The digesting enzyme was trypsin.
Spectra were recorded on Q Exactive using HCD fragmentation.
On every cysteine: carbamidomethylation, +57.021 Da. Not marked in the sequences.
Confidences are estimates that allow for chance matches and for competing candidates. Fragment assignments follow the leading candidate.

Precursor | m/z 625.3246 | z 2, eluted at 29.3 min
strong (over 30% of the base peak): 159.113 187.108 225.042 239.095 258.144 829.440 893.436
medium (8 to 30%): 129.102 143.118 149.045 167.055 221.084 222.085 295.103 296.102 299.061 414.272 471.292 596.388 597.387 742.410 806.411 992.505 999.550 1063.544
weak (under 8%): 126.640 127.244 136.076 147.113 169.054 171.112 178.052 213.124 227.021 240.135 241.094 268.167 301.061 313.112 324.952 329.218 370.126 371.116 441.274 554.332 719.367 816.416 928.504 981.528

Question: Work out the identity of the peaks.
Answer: 147.11 y1+ +K, 414.27 y4+ +PGI, 471.29 y5+ +G, 806.41 y8+ +STM[Oxidation], 893.44 y9+ +S, 992.51 y10+ +V, 1063.54 y11+ +A, 187.11 b2+ +SV, 258.14 b3+ +A, 129.10 y1-H2O+, 554.33 y6-CH4SO+, 742.41 y8-CH4SO+, 829.44 y9-CH4SO+, 928.50 y10-CH4SO+, 999.55 y11-CH4SO+, 240.14 b3-H2O+, 159.11 a2+, 143.12 int. VA-CO, 171.11 int. VA, 268.17 int. PGI

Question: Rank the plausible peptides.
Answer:
- SVAVSSTM[Oxidation]GPGIK (confident, 99%)

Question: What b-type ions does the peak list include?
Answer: b2 and b3.

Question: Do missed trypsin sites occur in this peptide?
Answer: The peptide contains none.

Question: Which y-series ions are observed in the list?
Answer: y1, y4, y5, y8, y9, y10 and y11.

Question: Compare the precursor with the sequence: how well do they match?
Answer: By calculation the m/z is 625.3265, which means an error of -3.0 ppm.